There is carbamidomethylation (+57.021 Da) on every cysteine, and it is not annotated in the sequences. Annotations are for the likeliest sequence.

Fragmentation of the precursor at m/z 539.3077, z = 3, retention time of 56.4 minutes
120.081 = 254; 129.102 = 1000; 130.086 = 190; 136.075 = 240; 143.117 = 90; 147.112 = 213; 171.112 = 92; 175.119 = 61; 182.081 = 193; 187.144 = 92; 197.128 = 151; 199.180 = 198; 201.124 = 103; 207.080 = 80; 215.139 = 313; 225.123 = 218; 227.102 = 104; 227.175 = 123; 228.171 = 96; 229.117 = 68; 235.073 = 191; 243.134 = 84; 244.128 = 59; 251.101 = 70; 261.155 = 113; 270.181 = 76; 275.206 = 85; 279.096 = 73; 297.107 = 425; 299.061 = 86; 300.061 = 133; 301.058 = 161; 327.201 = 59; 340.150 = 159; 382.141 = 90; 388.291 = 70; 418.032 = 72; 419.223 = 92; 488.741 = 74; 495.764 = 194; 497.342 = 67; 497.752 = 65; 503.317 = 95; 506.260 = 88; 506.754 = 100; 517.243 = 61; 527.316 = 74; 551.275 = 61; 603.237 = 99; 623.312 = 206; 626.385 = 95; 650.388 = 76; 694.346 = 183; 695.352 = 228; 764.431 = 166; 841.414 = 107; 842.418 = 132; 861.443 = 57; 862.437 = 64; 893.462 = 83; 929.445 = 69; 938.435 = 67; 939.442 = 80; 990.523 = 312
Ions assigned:
120.08 imm. F
129.10 y1-18
130.09 y1-17
147.11 y1
228.17 b2
270.18 int(GIV)
275.21 y2
388.29 y3
495.76 y8^2
497.34 b5
503.32 y4
551.28 y9-18^2
603.24 int(PENFD)
626.39 b6
650.39 y5
764.43 y6
893.46 y7
990.52 y8
Best hit: VKGIVEPENFDIKK - 99%
Modifications: none
Mass error: +2.0 ppm
Matched intensity: 36%
Bonds covered: 10 of 13
Protein match: Beta-ketoacyl synthase (BATR1942_00930, A0ABM9SYB9)
Residues whose order the peaks leave open: V1-K2, G3-V5

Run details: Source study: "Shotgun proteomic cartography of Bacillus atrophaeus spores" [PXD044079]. Sampled organism(s): Bacillus atrophaeus ATCC 9372. Conditions of this sample: strain: ATCC 9372; material: spores; extract: SDS-PAGE single band, trypsin digest. Cleaved with trypsin. Instrument of acquisition: Q Exactive HF.